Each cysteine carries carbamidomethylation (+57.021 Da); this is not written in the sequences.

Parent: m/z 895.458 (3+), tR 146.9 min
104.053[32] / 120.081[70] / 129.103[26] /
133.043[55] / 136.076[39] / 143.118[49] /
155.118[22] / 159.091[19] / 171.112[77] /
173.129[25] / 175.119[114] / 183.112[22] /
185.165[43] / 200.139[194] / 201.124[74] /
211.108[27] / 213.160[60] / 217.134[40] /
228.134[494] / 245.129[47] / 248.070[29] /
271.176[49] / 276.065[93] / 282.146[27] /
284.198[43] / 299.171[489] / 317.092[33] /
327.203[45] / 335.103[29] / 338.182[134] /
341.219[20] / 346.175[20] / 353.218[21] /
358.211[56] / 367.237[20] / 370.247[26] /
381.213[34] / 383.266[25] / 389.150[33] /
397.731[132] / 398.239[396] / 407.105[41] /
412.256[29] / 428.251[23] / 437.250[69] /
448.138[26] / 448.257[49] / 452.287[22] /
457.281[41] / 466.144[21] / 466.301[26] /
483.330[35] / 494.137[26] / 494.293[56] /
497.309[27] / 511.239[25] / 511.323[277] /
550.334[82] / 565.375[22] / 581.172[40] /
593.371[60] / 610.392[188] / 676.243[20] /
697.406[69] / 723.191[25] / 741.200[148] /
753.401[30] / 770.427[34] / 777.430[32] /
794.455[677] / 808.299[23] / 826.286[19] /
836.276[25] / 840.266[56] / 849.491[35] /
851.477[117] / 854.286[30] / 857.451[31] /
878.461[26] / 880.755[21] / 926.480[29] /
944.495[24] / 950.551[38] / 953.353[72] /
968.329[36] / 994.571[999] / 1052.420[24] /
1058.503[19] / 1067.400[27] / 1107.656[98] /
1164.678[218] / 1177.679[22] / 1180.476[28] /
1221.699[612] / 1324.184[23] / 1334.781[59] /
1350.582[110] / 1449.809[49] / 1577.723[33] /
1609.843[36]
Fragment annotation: 175.12 is y_1, 338.18 is y_2, 437.25 is y_3, 550.33 is y_4, 697.41 is y_5, 794.46 is y_6, 397.73 is y_6^2+, 448.26 is y_7^2+, 994.57 is y_8, 1107.66 is y_9, 1164.68 is y_10, 1221.70 is y_11, 1334.78 is y_12, 1449.81 is y_13, 1609.84 is y_14, 228.13 is b_2, 299.17 is b_3, 398.24 is b_4, 511.32 is b_5, 610.39 is b_6, 770.43 is b_7, 857.45 is b_8, 944.50 is b_9, 1350.58 is b_12, 1577.72 is b_15, 777.43 is y_6-NH3, 211.11 is b_2-NH3, 282.15 is b_3-NH3, 381.21 is b_4-NH3, 494.29 is b_5-NH3, 593.37 is b_6-NH3, 753.40 is b_7-NH3, 926.48 is b_9-H2O, 1058.50 is b_10-NH3, 200.14 is a_2, 271.18 is a_3, 370.25 is a_4, 483.33 is a_5, 143.12 is int. AV-CO, 171.11 is int. AV, 173.13 is int. VT-CO, 183.11 is int. VT-H2O, 185.17 is int. VL-CO, 201.12 is int. VT, 213.16 is int. VL, 217.13 is int. PF-CO, 245.13 is int. PF, 248.07 is int. CS, 276.07 is int. CD, 284.20 is int. LAV, 317.09 is int. CSS-H2O, 327.20 is int. GGIV, 335.10 is int. CSS, 341.22 is int. IGGI, 346.18 is int. TPF, 358.21 is int. PFL, 383.27 is int. AVLV, 389.15 is int. CDI, 407.11 is int. MCD, 457.28 is int. PFLV, 466.14 is int. CSSM, 494.14 is int. SMCD, 104.05 is M immonium, 120.08 is F immonium, 133.04 is C(cam) immonium, 136.08 is Y immonium
Peptide: NLAVLVCSSMCDIGGIVTPFLVYR (confident, 99%)
Theoretical neutral mass: 2683.3536 Da
Share of listed intensity explained: 86%
Cleavages seen: 22 of 23
Species: Mus musculus
Observed mass: 2683.352 Da
Residues whose order the peaks leave open: N1-L2

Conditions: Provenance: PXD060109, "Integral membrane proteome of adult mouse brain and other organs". The sample material stems from Mus musculus. Enzymatic digestion was performed using trypsin.